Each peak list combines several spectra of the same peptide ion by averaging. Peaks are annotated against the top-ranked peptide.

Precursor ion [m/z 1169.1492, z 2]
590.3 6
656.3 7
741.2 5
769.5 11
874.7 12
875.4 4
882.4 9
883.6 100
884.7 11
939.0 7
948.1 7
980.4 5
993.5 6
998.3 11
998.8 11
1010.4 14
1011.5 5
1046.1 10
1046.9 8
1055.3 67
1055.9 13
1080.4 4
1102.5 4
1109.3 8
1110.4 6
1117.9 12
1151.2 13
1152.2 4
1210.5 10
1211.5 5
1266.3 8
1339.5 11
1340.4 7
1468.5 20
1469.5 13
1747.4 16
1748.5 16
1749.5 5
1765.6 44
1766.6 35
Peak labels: y6 656.3, y7 769.5, y8 882.4, y16++ 883.6, y17-H2O++ 939.0, y17++ 948.1, b9-H2O 980.4, y9-NH3 993.5, b9 998.3, y18++ 998.8, y9 1010.4, y9 isotope 1011.5, y19-H2O++ 1046.1, y19++ 1055.3, b10-H2O or y10 1109.3, y11 1210.5, y11 isotope 1211.5, y12 1339.5, y12 isotope 1340.4, y13 1468.5, y13 isotope 1469.5, y16 1765.6, y16 isotope 1766.6
Shortlist:
- IDITEPSIEETVQIINGLKPK | secure
PTMs: none
Calculated mass: 2336.2839 Da
Matched intensity: 74%
Source protein: ATP-dependent Clp protease ATP-binding subunit ClpA (clpA, P0ABH9)
Position in protein: 344-364

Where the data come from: Organism(s): Escherichia coli. Frag. method: CID. The fragment scans are low resolution (about ±0.5 m/z).